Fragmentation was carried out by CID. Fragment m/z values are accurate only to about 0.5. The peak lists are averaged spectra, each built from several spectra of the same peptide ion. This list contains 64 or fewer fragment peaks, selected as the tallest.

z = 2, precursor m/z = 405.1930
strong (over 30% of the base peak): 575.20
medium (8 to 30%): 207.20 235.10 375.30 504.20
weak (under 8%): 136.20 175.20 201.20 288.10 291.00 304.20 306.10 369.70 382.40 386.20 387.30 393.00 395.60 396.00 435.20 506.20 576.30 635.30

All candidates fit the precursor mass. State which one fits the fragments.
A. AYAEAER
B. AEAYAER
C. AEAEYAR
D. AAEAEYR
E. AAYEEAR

Choice A, AYAEAER. Matching b and y ions: 12 for A, 8 for B, 4 for C, 3 for D and 7 for E.

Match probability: 99%
What each peak is:
mz,ion
136.20,Imm-Y
207.20,a2+
235.10,b2+
304.20,y2+
306.10,b3+
369.70,y6++
375.30,y3+
435.20,b4+
504.20,y4+
506.20,b5+
575.20,y5+
576.30,y5+ isotope
635.30,b6+